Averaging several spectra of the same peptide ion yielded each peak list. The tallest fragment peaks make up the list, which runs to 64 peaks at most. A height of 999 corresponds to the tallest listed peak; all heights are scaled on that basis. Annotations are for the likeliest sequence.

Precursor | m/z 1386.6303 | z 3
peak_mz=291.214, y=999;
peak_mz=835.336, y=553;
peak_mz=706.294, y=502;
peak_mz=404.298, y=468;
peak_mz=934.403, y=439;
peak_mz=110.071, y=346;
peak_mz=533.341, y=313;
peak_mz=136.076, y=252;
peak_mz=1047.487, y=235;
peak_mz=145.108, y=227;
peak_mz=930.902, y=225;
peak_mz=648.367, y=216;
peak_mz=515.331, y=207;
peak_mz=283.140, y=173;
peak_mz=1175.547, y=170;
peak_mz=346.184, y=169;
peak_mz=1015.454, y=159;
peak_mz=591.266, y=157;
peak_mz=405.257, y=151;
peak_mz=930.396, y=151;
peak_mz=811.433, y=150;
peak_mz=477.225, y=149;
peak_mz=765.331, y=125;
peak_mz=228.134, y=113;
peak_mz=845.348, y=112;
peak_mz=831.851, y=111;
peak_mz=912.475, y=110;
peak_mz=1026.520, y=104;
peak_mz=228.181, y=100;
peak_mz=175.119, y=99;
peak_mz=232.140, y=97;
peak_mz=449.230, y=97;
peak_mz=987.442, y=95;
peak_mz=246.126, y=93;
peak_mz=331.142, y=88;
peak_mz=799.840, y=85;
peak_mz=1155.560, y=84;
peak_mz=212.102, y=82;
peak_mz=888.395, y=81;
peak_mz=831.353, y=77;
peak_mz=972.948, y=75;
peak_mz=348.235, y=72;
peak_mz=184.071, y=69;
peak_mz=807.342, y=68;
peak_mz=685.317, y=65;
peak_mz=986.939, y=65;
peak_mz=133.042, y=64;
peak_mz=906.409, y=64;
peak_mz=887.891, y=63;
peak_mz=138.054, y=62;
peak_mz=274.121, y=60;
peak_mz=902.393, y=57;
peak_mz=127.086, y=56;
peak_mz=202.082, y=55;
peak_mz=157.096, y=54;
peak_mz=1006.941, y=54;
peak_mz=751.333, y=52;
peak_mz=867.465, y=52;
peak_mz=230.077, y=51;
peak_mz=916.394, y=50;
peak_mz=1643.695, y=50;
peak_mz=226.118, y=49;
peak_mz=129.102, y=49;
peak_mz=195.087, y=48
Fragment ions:
y1 +K[+144.1021]: 291.214
y2 +L: 404.298
y3 +E: 533.341
y4 +D: 648.367
y5 +Y: 811.433
y6 +T: 912.475
y7 +N: 1026.520
y8 +E: 1155.560
b1 +[+144.1021]-S: 232.140
b2 +N: 346.184
b3 +M: 477.225
b4 +N: 591.266
b5 +D: 706.294
b6 +E: 835.336
b7 +V: 934.403
b8 +L: 1047.487
b9 +Q: 1175.547
b11 2+ +HG: 685.317
b12 2+ +C[+57.0215]: 765.331
b13 2+ +C[+57.0215]: 845.348
b15 2+ +LG: 930.396
b16 2+ +L: 986.939
b17 2+ +G: 1015.454
y3-H2O: 515.331
b7-H2O: 916.394
b17-NH3 2+: 1006.941
a3: 449.230
a6: 807.342
a7: 906.409
int SN-H2O: 184.071
int HG: 195.087
int SN: 202.082
int GLG: 228.134
int ND: 230.077
int C[+57.0215]L-CO: 246.126
int C[+57.0215]L: 274.121
int C[+57.0215]LG: 331.142
immonium H: 110.071
immonium C(cam): 133.042
immonium Y: 136.076
tag ion: 145.108
b15 2+ M+1: 930.902
b16 2+ M+1: 987.442
Putative IDs:
1. [+144.1021]-SNMNDEVLQHGC[+57.0215]C[+57.0215]LGLGLVC[+57.0215]LGDSNDENTYDELK[+144.1021], 99%
Formula: C165[13C]6H273N47[15N]2O63S4
Calculated mass: 4156.8690 Da
Backbone bonds with an ion: 23 of 33

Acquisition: Source organism: Plasmodium falciparum. Peptide fragmentation: HCD.